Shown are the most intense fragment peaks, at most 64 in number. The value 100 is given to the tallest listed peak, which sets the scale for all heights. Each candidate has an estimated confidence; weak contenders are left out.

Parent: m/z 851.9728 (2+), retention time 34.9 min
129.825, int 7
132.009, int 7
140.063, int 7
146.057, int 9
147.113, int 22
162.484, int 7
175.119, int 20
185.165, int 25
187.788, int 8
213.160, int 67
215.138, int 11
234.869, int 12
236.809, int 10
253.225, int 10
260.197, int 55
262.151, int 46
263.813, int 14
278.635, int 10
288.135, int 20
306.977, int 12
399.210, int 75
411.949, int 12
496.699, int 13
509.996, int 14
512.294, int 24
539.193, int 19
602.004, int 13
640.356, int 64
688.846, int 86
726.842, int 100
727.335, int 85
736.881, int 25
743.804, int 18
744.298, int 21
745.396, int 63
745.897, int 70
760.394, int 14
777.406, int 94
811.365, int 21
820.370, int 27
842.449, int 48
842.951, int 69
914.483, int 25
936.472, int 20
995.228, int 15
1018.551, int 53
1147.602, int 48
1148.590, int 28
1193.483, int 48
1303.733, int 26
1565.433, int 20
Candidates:
#1 LVLTQEQLHQLHSR isolated at M+1, strong
Mods: none
Calculated monoisotopic mass: 1700.9322 Da
Intensity explained: 54%
Protein: Dynactin subunit 1 (DCTN1, Q14203)
Position in protein: 1262-1275
Organism: Homo sapiens
Annotation:
m/z 175.119: y1
m/z 185.165: a2
m/z 213.160: b2
m/z 215.138: LT internal
m/z 262.151: y2
m/z 399.210: y3
m/z 512.294: y4
m/z 640.356: y5
m/z 688.846: y11²⁺
m/z 736.881: y12-NH3²⁺
m/z 745.396: y12²⁺
m/z 745.897: y12²⁺ isotope
m/z 760.394: y6-NH3
m/z 777.406: y6
m/z 842.951: precursor-NH3²⁺
m/z 1018.551: y8
m/z 1147.602: y9
m/z 1303.733: b11

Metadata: The sample originates from Homo sapiens. Digestion protease: trypsin. Fragmentation type: HCD.